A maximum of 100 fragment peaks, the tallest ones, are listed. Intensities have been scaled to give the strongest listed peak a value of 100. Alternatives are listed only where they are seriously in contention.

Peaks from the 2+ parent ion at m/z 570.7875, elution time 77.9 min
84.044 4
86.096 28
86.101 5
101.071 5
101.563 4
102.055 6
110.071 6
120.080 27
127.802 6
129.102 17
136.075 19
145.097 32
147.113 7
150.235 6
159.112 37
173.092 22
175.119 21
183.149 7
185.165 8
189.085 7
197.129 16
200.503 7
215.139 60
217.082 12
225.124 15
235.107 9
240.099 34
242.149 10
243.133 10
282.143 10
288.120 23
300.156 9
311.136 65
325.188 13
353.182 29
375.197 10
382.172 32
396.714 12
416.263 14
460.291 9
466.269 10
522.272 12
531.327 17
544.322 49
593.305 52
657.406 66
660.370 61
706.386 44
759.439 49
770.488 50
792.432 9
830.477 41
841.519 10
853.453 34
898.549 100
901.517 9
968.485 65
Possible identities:
1. TADFLAFAER (confident, 99%)
Molecular formula: C52H77N13O16 | Mass error: -0.6 ppm | Intensity explained: 28% | Protein: Syntaxin 5, putative (TGME49_226600, A0A125YTW0) | Residues the ladder does not order: T1-A2, A8-E9
Interpreted peaks:
immonium E-H2O	84.044
immonium L/I	86.096
immonium E	102.055
immonium F	120.080
a2+	145.097
b2+	173.092
y1+	175.119
b3+	288.120
y3+	375.197
y4+	522.272
y5+	593.305
y6+	706.386
y7+	853.453
y8+	968.485

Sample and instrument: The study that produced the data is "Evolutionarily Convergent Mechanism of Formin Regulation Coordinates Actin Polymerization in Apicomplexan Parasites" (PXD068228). Organism: Toxoplasma gondii ME49. Sample conditions: strain: ME49; extract: in-gel tryptic digest. The protease here was trypsin. The mass spectrometer used for acquisition was Orbitrap Eclipse.